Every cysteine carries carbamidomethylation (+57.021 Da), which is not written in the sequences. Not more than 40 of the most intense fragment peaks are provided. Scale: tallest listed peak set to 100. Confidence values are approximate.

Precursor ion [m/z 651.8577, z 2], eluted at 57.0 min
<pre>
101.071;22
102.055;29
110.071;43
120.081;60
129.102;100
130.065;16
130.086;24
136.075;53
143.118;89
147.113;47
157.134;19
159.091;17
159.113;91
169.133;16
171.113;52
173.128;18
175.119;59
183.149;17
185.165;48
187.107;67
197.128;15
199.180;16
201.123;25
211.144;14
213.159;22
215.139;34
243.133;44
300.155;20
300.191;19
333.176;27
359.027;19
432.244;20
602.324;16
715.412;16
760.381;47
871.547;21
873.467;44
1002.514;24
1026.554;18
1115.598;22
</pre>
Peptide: SVLELAQEVGEK with an M+1 precursor (good)
PTMs: none
Explained intensity: 44%
Bonds covered: 8 of 11
Assigned peaks:
- immonium Q, 101.071
- immonium E, 102.055
- y1-H2O+, 129.102
- y1-NH3+, 130.086
- y1+, 147.113
- a2+, 159.113
- b2+, 187.107
- b3+, 300.191
- y3+, 333.176
- y4+, 432.244
- y7+, 760.381
- y8+, 873.467
- y9+, 1002.514
- b10+, 1026.554
- y10+, 1115.598

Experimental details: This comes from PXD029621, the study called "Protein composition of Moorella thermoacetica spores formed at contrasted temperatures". Source species: Moorella thermoacetica ATCC 39073. Sample details: strain: ATCC 39073; material: spores; treatment: sporulation at 55 °C; medium: meat liver agar; extract: total spore protein extract. Digestion enzyme: trypsin. Instrument = Exactive Plus; fragmentation = HCD.